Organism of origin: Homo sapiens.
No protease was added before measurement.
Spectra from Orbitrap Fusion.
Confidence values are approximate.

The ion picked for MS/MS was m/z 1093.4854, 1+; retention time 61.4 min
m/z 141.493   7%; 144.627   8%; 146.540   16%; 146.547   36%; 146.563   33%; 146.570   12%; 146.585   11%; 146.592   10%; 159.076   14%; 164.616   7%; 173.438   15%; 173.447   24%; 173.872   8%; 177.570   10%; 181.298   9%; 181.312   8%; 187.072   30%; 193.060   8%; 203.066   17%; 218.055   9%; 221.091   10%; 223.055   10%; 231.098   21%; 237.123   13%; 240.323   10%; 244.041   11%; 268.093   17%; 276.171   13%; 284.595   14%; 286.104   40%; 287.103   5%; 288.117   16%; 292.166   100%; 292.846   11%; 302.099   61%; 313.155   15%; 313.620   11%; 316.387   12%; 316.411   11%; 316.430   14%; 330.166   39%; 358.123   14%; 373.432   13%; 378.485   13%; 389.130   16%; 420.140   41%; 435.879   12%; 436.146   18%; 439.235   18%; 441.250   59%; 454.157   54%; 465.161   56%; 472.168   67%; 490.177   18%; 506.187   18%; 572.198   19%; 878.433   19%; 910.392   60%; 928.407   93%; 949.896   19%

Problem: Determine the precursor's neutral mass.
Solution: First m/z − 1.00728, then × 1: 1092.478 Da.

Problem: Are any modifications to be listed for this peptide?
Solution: None to report.

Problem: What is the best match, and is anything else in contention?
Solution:
  GEDSTYKFF | 0.99

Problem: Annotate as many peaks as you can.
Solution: 928.407 b8+ | 472.168 b5-H2O+ | 302.099 b3+ | 910.392 b8-H2O+ | 441.250 y3+ | 187.072 b2+ | 490.177 b5+ | 439.235 YKF internal | 389.130 b4+ | 313.155 y2+ | 159.076 a2+

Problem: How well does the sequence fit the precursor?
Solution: Since the calculated m/z is 1093.4837, the error works out to +1.6 ppm.

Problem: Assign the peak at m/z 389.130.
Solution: For m/z 389.130, the assignment is b4+: the first 4 residues (GEDS), charge 1+.

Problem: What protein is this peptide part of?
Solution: Large ribosomal subunit protein eL15 (RPL15, P61313), residues 122 to 130.